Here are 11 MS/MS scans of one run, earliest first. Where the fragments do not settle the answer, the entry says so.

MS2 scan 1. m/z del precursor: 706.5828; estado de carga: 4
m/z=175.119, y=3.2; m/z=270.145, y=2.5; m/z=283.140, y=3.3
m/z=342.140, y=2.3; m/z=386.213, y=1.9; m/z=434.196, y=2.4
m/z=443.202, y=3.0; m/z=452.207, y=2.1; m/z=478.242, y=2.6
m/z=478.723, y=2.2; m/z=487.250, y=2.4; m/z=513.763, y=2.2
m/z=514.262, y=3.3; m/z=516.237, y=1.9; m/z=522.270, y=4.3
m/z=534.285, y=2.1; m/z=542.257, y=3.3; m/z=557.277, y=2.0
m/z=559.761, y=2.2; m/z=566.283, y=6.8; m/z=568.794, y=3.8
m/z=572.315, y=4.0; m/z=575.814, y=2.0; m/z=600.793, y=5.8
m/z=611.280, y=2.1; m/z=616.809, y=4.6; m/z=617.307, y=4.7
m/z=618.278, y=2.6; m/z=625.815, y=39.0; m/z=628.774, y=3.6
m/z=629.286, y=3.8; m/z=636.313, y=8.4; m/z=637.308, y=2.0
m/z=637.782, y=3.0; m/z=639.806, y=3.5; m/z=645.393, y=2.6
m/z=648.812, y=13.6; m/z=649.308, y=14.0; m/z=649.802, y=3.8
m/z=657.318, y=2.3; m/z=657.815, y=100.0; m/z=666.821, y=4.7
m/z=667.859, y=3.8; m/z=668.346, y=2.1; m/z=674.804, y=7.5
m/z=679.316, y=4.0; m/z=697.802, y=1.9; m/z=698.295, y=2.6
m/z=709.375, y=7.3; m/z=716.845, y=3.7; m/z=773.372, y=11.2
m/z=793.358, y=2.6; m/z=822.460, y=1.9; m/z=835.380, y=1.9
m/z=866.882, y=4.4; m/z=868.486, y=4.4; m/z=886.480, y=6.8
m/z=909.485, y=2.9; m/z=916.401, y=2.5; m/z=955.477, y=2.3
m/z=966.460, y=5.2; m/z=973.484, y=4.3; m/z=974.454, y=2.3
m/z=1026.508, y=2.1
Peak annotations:
y6 645.39
y9 966.46
y14^2 716.85
y19^3 617.31
b7 618.28
b10^2 452.21
b11 974.45
b12^2 516.24
b13^2 559.76
y9-H3PO4 868.49
y12-H3PO4^2 575.81
y14-H3PO4^2 667.86
y21-H3PO4^2 955.48
b10-H2O^2 443.20
b11-H2O^2 478.72
b15-H2O^2 637.78
Interpretation: GAHAHSGPTSAGSSSVPSPGQPGS[+79.9663]PSVSKK
Match probability: 85%
Error: +1.3 ppm; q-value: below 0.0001

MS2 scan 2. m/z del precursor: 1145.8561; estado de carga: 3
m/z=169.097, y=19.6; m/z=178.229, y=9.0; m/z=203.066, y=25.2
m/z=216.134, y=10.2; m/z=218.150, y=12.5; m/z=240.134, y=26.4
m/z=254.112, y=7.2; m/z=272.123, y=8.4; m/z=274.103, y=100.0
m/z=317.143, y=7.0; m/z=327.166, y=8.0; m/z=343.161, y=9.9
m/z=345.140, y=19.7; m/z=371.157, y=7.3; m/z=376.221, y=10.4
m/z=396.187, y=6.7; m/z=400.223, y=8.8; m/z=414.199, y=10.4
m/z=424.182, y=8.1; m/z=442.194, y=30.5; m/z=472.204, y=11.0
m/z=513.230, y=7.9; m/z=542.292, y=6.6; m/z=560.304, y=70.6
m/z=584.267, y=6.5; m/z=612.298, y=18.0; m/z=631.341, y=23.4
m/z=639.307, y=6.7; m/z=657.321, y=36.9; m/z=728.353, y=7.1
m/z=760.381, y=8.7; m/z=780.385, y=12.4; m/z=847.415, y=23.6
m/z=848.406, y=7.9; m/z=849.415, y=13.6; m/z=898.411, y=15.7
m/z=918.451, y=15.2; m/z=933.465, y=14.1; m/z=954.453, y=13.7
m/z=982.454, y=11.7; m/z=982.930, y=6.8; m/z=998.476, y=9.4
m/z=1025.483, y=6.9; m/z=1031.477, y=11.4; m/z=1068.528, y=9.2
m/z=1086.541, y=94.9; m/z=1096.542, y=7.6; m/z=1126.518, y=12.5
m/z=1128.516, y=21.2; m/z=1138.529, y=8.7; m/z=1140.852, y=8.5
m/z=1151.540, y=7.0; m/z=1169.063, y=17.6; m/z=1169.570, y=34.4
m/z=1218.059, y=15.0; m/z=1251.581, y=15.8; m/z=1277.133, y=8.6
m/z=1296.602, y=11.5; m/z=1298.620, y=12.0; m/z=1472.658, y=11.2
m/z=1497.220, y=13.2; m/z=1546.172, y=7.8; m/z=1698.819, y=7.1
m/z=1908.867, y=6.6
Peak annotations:
y2 218.15
y4 376.22
y6 560.30
y7 631.34
y8 760.38
y9 847.42
y10 918.45
y12 1086.54
y18^2 898.41
y20^2 982.45
y25^2 1218.06
b2 203.07
b3 274.10
b4 345.14
b5 442.19
b6 513.23
b7 584.27
b16 1472.66
y6-H2O 542.29
y12-H2O 1068.53
y13-H3PO4 1169.57
y14-H3PO4 1298.62
y18-H3PO4^2 849.42
y20-H3PO4^2 933.47
y25-H3PO4^2 1169.06
y32-H3PO4^2 1497.22
b5-H2O 424.18
b24-H3PO4^2 1126.52
a4 317.14
a5 414.20
internal AP 169.10
internal SK 216.13
internal AAP 240.13
internal PSS-H2O 254.11
internal PSS 272.12
internal PAAS 327.17
internal PSSA 343.16
internal PSSAE 472.20
Interpretation: SDAAPAASDSKPSSAEPAPSSKET[+79.9663]PAASEAPSSAAK
Match probability: 95%
Error: +3.0 ppm

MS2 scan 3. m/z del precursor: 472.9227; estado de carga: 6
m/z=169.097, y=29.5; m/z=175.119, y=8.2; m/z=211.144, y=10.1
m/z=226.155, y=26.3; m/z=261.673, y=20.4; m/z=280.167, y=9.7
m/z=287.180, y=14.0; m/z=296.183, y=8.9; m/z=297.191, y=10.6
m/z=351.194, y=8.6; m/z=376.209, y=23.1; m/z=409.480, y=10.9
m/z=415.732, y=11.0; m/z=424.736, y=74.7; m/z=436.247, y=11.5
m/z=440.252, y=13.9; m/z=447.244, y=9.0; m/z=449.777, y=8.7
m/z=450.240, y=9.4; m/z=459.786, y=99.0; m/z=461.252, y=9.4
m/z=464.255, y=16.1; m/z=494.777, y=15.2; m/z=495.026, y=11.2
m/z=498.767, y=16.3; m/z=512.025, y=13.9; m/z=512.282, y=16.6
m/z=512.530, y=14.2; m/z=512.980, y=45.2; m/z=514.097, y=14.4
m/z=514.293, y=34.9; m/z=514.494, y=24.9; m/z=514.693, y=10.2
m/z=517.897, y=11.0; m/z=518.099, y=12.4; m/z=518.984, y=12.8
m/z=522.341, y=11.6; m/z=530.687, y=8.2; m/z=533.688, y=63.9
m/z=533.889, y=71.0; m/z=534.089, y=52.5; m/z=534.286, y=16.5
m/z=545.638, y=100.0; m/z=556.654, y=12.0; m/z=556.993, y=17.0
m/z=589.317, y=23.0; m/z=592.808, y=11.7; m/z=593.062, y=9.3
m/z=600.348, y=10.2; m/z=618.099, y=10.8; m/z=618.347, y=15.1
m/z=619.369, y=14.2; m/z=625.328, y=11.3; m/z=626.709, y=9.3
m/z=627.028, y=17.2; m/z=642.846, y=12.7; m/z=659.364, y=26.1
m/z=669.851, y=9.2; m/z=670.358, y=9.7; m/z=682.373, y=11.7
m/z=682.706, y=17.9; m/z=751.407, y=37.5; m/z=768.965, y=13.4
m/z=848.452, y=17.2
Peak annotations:
y1 175.12
y8^2 459.79
y14^3 545.64
y15^3 589.32
y17^3 659.36
b2 169.10
b10^2 534.29
y14-H3PO4^2 768.97
internal PAK 297.19
internal PAKPK 522.34
Interpretation: APPAKPKS[+79.9663]PLMPAKPRS[+79.9663]PPRPAKPR
Match probability: 90%
Error: +0.5 ppm; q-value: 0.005

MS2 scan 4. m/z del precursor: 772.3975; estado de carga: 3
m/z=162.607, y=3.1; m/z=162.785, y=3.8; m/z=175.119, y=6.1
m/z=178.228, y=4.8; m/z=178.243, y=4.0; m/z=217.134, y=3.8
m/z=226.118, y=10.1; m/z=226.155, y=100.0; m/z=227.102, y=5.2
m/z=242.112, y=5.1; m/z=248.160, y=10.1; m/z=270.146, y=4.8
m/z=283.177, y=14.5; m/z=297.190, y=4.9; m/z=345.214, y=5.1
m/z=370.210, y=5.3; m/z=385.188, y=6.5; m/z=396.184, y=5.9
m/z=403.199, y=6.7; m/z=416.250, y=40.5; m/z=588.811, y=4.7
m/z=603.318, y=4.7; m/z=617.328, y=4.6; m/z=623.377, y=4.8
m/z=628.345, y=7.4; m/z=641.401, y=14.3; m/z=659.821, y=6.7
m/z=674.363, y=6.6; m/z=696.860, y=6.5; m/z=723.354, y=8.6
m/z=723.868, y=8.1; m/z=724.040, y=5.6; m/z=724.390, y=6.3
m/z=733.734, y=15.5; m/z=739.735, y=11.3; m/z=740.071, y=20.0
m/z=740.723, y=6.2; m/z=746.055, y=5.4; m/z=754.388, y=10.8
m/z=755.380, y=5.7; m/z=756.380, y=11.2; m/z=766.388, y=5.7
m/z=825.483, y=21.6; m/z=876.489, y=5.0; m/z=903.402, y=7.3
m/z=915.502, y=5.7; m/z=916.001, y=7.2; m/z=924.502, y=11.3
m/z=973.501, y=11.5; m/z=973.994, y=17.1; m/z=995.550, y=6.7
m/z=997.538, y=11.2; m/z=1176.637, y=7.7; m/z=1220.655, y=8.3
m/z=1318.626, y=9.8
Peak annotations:
y2 248.16
y4 416.25
y6 641.40
y8 825.48
y12 1318.63
y12^2 659.82
y13^2 723.87
y18^2 973.50
b3 242.11
b4 370.21
b10 997.54
y6-H2O 623.38
y10-H3PO4 995.55
y12-H3PO4 1220.66
y18-H3PO4^2 924.50
b8-H2O 754.39
b8-NH3 755.38
b12-NH3^2 603.32
b14-H3PO4^2 696.86
prec-H3PO4^3 739.74
prec-H2O^3 766.39
internal PAT 270.15
internal GPK 283.18
internal APK 297.19
internal PFSA 403.20
internal PKPFSA 628.35
prec-H3PO4^3 13C 740.07
y18^2 13C 973.99
Interpretation: SGPKPFSAPKPQTS[+79.9663]PSPKPATK
Match probability: 85%
Alternatives: SGPKPFSAPKPQT[+79.9663]SPSPKPATK (5%)
Error: -0.7 ppm

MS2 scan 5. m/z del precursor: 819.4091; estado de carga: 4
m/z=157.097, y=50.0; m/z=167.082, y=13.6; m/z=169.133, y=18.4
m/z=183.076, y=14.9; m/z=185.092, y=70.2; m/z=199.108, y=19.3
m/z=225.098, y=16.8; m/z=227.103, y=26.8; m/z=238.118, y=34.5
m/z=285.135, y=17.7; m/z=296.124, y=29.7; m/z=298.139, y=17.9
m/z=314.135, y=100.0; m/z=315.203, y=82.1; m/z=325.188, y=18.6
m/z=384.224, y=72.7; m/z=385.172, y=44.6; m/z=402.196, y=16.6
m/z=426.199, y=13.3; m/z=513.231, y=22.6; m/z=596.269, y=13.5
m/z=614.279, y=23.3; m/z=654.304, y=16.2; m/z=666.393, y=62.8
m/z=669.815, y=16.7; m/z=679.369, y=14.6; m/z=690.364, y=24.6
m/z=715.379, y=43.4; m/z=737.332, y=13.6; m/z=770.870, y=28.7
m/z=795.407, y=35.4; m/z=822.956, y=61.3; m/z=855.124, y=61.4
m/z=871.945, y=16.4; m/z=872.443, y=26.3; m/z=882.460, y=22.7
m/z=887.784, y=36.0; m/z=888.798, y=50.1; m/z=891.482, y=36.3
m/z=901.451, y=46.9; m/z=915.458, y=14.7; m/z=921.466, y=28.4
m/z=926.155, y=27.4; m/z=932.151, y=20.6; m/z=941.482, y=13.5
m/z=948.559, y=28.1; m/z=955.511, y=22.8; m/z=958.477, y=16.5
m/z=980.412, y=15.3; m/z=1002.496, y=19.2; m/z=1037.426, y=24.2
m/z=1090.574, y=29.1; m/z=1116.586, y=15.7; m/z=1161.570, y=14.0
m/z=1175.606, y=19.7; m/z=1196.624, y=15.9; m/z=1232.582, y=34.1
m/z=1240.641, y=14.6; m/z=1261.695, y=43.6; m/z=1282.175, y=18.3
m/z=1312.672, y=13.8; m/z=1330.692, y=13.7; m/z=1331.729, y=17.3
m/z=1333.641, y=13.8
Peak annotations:
y3 315.20
y12^2 715.38
y15^2 871.95
y23^3 887.78
y24^3 921.47
b2 185.09
b3 314.14
b4 385.17
b5 513.23
b6 614.28
y4-H3PO4 384.22
y12-H3PO4^2 666.39
y15-H3PO4^2 822.96
y16-H3PO4^2 891.48
y23-H3PO4^2 1282.18
b2-H2O 167.08
b3-H2O 296.12
b6-H2O 596.27
a2 157.10
internal TP 199.11
internal PE 227.10
internal PEA 298.14
internal PVQ 325.19
internal PEAQ 426.20
internal PVQEEA 654.30
y15^2 13C 872.44
Interpretation: SPEAQTPVQEEAKHPTDIRPPEQVKS[+79.9663]PAK
Match probability: 90%
Error: +1.3 ppm

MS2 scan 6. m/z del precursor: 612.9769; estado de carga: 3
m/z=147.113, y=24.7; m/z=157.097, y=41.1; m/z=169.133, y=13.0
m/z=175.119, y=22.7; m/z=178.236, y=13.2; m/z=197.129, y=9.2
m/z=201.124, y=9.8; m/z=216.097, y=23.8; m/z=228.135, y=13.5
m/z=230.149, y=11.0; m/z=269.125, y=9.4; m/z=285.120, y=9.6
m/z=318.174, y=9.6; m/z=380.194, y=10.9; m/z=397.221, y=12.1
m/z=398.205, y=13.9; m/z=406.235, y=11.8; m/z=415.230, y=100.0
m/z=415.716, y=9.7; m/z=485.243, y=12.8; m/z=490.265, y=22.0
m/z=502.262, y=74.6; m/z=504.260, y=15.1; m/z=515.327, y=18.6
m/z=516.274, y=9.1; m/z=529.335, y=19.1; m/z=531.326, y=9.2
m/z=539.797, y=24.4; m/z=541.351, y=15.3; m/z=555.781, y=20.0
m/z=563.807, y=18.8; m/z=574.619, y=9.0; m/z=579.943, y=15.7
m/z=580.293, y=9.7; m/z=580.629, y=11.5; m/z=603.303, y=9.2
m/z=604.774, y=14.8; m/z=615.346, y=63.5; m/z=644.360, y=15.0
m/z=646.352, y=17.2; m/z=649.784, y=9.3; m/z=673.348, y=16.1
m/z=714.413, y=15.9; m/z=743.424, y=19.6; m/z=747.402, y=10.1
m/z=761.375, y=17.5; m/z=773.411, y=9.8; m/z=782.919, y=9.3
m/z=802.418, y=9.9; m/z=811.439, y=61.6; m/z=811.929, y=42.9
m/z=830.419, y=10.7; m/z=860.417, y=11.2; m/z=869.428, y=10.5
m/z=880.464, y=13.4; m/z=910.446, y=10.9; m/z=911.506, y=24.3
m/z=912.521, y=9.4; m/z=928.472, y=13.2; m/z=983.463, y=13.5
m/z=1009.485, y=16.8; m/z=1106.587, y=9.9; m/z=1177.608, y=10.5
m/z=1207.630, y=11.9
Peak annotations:
y1 147.11
y3 318.17
y4 415.23
y5 502.26
y6 615.35
y7 714.41
y8^2 406.24
y17^2 869.43
b2 157.10
b3 228.14
y4-H2O 397.22
y17-H2O^2 860.42
b5-H2O 398.21
b10-H3PO4 928.47
internal GAS 216.10
internal PGN 269.13
Interpretation: VGASTKLDS[+79.9663]SPVLSPGNK
Match probability: 45%
Alternatives: VGASTKLDSS[+79.9663]PVLSPGNK (35%); VGAS[+79.9663]TKLDSSPVLSPGNK (10%); VGAST[+79.9663]KLDSSPVLSPGNK (5%)

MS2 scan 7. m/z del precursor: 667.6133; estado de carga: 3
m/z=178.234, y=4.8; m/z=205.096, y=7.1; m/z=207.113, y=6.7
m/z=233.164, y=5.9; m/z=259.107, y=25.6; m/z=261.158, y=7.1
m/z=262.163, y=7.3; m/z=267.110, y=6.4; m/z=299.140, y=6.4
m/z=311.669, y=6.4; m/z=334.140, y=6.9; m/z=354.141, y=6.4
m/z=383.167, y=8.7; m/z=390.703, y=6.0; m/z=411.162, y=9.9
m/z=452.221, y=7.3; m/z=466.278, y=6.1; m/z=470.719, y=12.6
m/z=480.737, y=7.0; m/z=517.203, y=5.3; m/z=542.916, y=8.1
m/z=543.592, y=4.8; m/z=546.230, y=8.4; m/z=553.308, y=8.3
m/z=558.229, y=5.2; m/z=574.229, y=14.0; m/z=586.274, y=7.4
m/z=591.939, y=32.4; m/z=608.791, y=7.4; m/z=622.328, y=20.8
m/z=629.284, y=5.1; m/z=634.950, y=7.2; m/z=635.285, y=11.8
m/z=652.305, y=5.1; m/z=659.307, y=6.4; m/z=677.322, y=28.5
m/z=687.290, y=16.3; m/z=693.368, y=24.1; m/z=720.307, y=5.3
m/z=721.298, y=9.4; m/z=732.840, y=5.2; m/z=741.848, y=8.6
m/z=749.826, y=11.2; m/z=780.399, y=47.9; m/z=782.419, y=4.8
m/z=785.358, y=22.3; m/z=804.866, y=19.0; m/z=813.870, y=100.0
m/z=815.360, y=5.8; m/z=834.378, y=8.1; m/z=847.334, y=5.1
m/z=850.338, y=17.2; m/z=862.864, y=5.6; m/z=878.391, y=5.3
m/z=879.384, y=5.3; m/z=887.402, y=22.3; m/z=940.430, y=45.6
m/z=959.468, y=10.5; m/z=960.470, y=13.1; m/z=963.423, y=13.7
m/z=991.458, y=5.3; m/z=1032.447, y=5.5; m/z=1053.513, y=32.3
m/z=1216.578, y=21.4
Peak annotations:
y3 466.28
y4 553.31
y5 720.31
y14^2 862.86
b3 334.14
b7 850.34
b8 963.42
y5-H3PO4 622.33
y5-H3PO4^2 311.67
y6-H3PO4 693.37
y7-H3PO4 780.40
y7-H3PO4^2 390.70
y8-H3PO4 940.43
y8-H3PO4^2 470.72
y9-H3PO4 1053.51
y10-H3PO4 1216.58
y10-H3PO4^2 608.79
y11-H3PO4^2 677.32
y12-H3PO4^2 741.85
y13-H3PO4^2 785.36
y14-H3PO4^2 813.87
y15-H3PO4^2 887.40
b2-H2O 259.11
prec-H3PO4^3 634.95
internal FG 205.10
internal EH 267.11
internal SEH 354.14
internal GSEH 411.16
internal SEHY 517.20
prec-H3PO4^3 13C 635.29
Interpretation: [+42.0106]-SFGSEHYLC[+57.0215]SAS[+79.9663]SYRK
Match probability: 85%
Alternatives: [+42.0106]-SFGSEHYLC[+57.0215]SASS[+79.9663]YRK (10%)
Error: +2.3 ppm; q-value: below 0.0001

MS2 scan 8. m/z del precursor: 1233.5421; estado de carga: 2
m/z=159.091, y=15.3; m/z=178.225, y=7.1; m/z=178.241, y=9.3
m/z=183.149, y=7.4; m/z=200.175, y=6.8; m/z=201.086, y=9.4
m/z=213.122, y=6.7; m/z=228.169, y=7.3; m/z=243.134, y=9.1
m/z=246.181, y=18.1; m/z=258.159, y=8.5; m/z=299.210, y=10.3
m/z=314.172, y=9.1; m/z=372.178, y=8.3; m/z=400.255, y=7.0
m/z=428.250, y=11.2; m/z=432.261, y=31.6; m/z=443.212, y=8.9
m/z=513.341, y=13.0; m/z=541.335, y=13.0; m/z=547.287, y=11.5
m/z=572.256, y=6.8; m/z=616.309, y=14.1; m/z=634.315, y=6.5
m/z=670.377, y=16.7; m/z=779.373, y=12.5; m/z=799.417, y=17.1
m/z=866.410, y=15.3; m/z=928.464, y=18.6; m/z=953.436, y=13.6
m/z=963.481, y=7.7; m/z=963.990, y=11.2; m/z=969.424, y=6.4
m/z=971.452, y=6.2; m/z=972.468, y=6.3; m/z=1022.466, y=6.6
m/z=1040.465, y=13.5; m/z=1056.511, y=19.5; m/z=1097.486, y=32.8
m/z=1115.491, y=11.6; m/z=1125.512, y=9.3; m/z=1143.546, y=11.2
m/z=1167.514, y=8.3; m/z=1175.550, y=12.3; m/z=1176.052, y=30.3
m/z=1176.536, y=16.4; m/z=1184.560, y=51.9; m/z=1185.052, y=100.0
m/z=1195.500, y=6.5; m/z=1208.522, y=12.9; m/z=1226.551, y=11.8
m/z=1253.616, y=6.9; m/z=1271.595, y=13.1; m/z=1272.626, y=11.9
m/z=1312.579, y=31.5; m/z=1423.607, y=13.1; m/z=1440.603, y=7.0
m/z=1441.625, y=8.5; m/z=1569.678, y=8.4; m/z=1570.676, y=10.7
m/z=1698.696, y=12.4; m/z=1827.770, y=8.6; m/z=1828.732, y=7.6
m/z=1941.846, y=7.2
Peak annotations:
y2 246.18
y3 432.26
y4 547.29
b2 228.17
b3 299.21
b4 428.25
b5 541.34
b6 670.38
b7 799.42
b8 928.46
b9 1056.51
b10 1143.55
b11 1271.60
y5-H3PO4 616.31
y6-H3PO4 779.37
y7-H3PO4 866.41
y8-H3PO4 953.44
y9-H3PO4 1040.47
y10-H3PO4 1097.49
y12-H3PO4 1312.58
y14-H3PO4 1569.68
y16-H3PO4 1827.77
b11-H2O 1253.62
a2 200.18
a4 400.26
a5 513.34
prec-H3PO4^2 1184.56
internal AE 201.09
internal EL 243.13
internal AEL 314.17
internal ELE 372.18
internal AELE 443.21
imm W 159.09
prec-H3PO4^2 13C 1185.05
y14-H3PO4 13C 1570.68
Interpretation: KVAELEEEQSQGSSSYS[+79.9663]DWVK
Match probability: 75%
Alternatives: KVAELEEEQSQGSSS[+79.9663]YSDWVK (15%); KVAELEEEQSQGS[+79.9663]SSYSDWVK (5%)

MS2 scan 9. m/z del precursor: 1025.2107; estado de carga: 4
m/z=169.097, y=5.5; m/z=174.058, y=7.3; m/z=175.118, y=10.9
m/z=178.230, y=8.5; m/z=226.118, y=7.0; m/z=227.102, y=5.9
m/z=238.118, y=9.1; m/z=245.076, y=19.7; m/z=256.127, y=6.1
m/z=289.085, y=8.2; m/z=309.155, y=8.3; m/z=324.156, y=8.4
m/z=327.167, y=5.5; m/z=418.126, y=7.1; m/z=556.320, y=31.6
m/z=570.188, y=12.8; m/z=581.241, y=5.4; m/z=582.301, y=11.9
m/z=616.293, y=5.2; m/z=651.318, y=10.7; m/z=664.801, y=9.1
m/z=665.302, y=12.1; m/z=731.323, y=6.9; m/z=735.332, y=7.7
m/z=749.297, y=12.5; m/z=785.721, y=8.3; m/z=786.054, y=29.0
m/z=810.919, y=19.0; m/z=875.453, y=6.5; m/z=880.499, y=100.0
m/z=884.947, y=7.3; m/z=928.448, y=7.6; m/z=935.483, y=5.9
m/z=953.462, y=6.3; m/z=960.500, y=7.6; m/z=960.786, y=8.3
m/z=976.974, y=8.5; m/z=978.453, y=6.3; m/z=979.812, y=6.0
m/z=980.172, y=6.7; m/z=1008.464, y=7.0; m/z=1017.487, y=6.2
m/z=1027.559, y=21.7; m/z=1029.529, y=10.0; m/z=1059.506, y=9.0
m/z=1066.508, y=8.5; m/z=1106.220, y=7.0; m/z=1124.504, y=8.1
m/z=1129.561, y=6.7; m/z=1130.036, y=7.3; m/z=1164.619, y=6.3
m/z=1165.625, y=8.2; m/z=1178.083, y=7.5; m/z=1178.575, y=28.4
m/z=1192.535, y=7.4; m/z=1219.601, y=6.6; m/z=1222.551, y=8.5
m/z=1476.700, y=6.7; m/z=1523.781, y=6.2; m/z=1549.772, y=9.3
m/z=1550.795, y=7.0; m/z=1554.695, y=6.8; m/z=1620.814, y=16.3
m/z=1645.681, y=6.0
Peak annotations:
y1 175.12
y6 556.32
y9 880.50
y10 1027.56
y11 1164.62
y16 1523.78
y17 1620.81
y17^2 810.92
y22^2 1129.56
y23^2 1178.08
y23^3 785.72
b1 174.06
b2 289.09
b3 418.13
y18-H2O^2 875.45
b14-H3PO4 1645.68
internal PPE 324.16
internal PERAQ 582.30
internal PPEYTF 735.33
y11 13C 1165.63
Interpretation: [+42.0106]-MDETS[+79.9663]PLVS[+79.9663]PERAQPPEYTFPSGSGAHFPQVPGGAVR
Match probability: 70%
Alternatives: [+42.0106]-MDET[+79.9663]SPLVS[+79.9663]PERAQPPEYTFPSGSGAHFPQVPGGAVR (10%); [+42.0106]-MDET[+79.9663]S[+79.9663]PLVSPERAQPPEYTFPSGSGAHFPQVPGGAVR (10%)

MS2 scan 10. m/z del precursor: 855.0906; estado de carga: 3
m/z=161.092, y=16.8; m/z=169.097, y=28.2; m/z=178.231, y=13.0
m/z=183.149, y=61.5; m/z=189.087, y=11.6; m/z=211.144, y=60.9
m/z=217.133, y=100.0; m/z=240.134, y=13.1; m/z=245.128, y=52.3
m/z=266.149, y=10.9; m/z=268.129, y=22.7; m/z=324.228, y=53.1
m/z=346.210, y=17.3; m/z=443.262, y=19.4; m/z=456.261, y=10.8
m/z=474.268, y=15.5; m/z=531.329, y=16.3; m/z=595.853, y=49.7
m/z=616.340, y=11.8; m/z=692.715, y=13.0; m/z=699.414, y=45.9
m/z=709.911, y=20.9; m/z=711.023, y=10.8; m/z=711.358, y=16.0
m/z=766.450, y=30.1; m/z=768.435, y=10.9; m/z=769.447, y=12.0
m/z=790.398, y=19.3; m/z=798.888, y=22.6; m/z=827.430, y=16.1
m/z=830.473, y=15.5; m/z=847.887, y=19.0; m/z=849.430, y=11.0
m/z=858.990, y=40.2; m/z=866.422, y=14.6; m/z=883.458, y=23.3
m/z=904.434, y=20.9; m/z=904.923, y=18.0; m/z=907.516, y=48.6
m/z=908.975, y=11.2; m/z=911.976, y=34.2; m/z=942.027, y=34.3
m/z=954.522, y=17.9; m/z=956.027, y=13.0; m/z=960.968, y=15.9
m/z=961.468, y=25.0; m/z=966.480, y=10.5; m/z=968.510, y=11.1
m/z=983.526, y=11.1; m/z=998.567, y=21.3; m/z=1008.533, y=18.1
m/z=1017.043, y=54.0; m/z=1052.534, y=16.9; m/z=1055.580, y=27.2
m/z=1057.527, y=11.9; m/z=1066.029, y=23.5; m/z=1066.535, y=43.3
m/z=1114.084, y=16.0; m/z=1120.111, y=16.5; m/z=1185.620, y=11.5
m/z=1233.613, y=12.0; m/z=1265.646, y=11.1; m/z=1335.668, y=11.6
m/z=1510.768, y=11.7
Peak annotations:
y3 346.21
y4 474.27
y6 699.41
y7 866.42
y14^2 847.89
y15^2 904.43
y16^2 960.97
y18^2 1066.03
b2 189.09
b15^2 849.43
y4-H2O 456.26
y7-H3PO4 768.44
y8-H3PO4 883.46
y11-H3PO4 1233.61
y14-H3PO4^2 798.89
y16-H3PO4^2 911.98
y17-H3PO4^2 968.51
y18-H3PO4^2 1017.04
y18-NH3^2 1057.53
b3-H2O 268.13
a2 161.09
internal PIL 324.23
y16^2 13C 961.47
y18^2 13C 1066.54
Interpretation: TSPFPILLSFENHVDS[+79.9663]PKQQAK
Match probability: 99%
Error: -0.8 ppm; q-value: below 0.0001

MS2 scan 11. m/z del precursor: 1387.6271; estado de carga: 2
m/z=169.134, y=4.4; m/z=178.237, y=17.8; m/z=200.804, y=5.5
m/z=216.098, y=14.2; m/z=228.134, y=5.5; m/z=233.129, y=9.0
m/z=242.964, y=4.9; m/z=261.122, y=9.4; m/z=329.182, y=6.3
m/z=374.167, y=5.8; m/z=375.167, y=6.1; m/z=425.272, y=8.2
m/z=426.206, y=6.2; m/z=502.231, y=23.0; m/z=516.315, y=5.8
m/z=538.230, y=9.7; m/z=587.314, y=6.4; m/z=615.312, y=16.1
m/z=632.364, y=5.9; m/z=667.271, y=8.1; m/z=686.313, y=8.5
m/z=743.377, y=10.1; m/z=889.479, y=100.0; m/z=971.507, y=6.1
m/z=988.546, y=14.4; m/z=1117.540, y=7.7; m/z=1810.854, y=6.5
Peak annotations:
y4 516.32
y7 889.48
y8 988.55
b2 216.10
b3 329.18
y15-H3PO4 1810.85
b6-NH3 686.31
internal LN 228.13
internal PY-CO 233.13
internal PY 261.12
internal NPY 375.17
internal PFEQ 502.23
internal NPYY 538.23
internal PFEQI 615.31
internal PYYNE 667.27
internal PFEQIQ 743.38
Interpretation: NTLNPYYNESFS[+79.9663]FEVPFEQIQK
Match probability: 45%
Alternatives: NTLNPYYNES[+79.9663]FSFEVPFEQIQK (35%); NTLNPYY[+79.9663]NESFSFEVPFEQIQK (5%)

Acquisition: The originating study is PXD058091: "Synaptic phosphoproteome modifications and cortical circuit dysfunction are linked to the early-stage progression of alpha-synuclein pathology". The sample comes from Mus musculus. Conditions of this sample: strain: C57; material: sensorimotor cortex homogenate; treatment: alpha-synuclein preformed fibrils; time: 3 months post-injection; extract: phosphopeptide enrichment (PolyMAC). Cleaved with trypsin. Fragmentation: HCD; instrument: Orbitrap Fusion Lumos.